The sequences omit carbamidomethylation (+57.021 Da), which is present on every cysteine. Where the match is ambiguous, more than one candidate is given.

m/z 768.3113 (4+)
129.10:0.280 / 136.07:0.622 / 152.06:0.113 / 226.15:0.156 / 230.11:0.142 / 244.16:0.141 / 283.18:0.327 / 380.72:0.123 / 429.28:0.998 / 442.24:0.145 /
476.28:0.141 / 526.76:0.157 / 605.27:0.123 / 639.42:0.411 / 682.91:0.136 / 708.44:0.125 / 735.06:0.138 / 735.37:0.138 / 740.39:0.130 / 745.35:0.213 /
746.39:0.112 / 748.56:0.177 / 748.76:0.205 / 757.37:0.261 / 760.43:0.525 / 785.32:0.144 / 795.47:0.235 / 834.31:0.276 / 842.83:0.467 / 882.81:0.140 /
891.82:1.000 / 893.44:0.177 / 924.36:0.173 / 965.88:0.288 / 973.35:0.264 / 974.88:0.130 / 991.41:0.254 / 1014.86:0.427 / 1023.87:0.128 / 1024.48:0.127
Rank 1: no peptide assigned
Precursor neutral mass: 3069.216 Da

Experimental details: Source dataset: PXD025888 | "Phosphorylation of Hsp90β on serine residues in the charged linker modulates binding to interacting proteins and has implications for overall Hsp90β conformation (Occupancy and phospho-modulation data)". Sample origin: Homo sapiens. The instrument was Orbitrap Fusion.